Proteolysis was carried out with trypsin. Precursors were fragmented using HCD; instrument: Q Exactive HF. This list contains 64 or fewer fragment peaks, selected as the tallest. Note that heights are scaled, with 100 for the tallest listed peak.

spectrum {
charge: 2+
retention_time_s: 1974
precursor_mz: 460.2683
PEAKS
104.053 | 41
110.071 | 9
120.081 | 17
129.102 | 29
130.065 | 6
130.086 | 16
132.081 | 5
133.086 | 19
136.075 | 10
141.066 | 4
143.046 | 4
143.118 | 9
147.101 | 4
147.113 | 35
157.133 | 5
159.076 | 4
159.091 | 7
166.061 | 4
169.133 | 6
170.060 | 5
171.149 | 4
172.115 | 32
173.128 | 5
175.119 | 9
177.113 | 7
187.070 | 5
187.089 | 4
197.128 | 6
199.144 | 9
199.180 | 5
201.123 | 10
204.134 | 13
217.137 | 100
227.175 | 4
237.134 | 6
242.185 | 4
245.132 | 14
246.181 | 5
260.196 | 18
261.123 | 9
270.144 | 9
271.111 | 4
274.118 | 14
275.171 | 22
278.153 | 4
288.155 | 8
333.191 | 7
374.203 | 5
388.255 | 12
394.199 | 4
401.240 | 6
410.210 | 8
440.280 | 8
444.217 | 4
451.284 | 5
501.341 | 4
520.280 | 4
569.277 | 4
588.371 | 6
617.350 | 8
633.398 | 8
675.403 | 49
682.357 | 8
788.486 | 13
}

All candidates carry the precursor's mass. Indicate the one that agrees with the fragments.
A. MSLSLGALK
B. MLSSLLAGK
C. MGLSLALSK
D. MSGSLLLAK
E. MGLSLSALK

Which one? B, MLSSLLAGK.

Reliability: secure, 99%
Explained peaks: y1 = 147.113, y2 = 204.134, y3 = 275.171, y4 = 388.255, y5 = 501.341, y6 = 588.371, y7 = 675.403, y8 = 788.486, b2 = 245.132, y1-H2O = 129.102, y1-NH3 = 130.086, a2 = 217.137, internal-LS-CO = 173.128, internal-LL-CO = 199.180, internal-LS = 201.123, internal-LL = 227.175, internal-LSS-H2O = 270.144, internal-LSS = 288.155, internal-LSSL = 401.240, imm M = 104.053